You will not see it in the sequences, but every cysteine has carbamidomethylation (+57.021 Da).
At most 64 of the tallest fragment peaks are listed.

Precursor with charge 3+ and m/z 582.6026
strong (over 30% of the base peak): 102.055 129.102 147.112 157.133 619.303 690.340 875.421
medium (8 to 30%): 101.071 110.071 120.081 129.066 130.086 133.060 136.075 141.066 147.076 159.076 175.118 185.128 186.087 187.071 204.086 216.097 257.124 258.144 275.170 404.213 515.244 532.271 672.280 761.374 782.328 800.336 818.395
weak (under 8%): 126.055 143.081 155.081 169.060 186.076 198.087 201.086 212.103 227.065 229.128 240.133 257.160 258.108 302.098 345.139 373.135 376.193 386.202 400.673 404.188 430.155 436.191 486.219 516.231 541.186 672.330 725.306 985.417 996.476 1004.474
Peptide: LAEGDGEAGAGGAASQEQK, 99%
PTMs: none
Molecular formula: C69H112N22O31
Error: -0.2 ppm
Explained intensity: 79%
Cleavages seen: 13 of 18
Organism: Homo sapiens
Observed mass: 1744.786 Da
Residues the ladder does not order: L1-A2, E3-D5, G6-E7, A8-G9
Fragment ions: immonium Q (101.071); immonium E (102.055); int AG (129.066); y1-H2O (129.102); y1-NH3 (130.086); int AS-H2O (141.066); int AA (143.081); y1 (147.112); a2 (157.133); int AS (159.076); int EG-H2O (169.060); b2 (185.128); int GAG (186.087); int EG (187.071); int SQ-H2O (198.087); int AE (201.086); int SQ (216.097); int AGAG (257.124); y2-H2O (257.160); int QE (258.108); y2-NH3 (258.144); y2 (275.170); int EGD (302.098); int SQE (345.139); int AEGD (373.135); y3-H2O (386.202); y3 (404.213); b5 (486.219); y4-NH3 (515.244); y4 (532.271); y5 (619.303); b7 (672.280); y6-H2O (672.330); y6 (690.340); b8-H2O (725.306); y7 (761.374); b9-H2O (782.328); b9 (800.336); y8 (818.395); y9 (875.421); b12 (985.417)

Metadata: The sample is from Homo sapiens. Experimental condition: method: strong cation exchange fractionation; extract: strong cation exchange peptide fraction; fraction: SCX fraction 2. Digestion of the proteins employed trypsin. Fragmentation was carried out by HCD.